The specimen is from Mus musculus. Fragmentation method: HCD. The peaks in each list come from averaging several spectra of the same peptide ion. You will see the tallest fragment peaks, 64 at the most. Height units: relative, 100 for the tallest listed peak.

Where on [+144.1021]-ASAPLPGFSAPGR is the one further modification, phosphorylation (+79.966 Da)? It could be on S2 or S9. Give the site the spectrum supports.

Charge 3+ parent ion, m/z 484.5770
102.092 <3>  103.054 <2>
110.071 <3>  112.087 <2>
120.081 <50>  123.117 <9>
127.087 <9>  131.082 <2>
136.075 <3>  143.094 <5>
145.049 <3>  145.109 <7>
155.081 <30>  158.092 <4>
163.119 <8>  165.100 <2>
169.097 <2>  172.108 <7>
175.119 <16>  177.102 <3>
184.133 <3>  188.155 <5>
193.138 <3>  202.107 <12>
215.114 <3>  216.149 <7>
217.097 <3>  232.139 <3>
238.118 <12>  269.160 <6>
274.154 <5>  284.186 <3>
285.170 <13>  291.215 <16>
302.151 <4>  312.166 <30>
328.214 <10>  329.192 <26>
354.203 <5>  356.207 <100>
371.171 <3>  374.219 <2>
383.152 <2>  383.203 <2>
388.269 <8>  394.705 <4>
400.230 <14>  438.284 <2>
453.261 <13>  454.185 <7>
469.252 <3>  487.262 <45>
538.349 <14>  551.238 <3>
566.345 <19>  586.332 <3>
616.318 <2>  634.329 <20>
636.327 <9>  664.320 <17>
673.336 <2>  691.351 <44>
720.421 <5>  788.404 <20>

The peptide is [+144.1021]-AS[+79.9663]APLPGFSAPGR; the site is S2. The ions y5 at 487.262, y7 at 691.351 and y8 at 788.404 fit S2 and not S9.

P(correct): 0.99
Peak annotations: 112.087 -> imm(R-NH3); 120.081 -> imm(F); 127.087 -> PG-CO internal; 145.109 -> tag ion; 155.081 -> PG internal; 158.092 -> y1-NH3; 165.100 -> y3++; 169.097 -> AP internal; 175.119 -> y1; 188.155 -> a1; 215.114 -> y2-NH3; 216.149 -> b1; 232.139 -> y2; 285.170 -> b2-H3PO4; 302.151 -> PGF internal; 312.166 -> y3-NH3; 329.192 -> y3; 356.207 -> b3-H3PO4; 383.152 -> b2; 383.203 -> y4-NH3; 394.705 -> y8++; 400.230 -> y4; 453.261 -> b4-H3PO4; 454.185 -> b3; 469.252 -> y5-H2O; 487.262 -> y5; 551.238 -> b4; 566.345 -> b5-H3PO4; 616.318 -> y6-H2O; 634.329 -> y6; 636.327 -> a5; 664.320 -> b5; 673.336 -> y7-H2O; 691.351 -> y7; 720.421 -> b7-H3PO4; 788.404 -> y8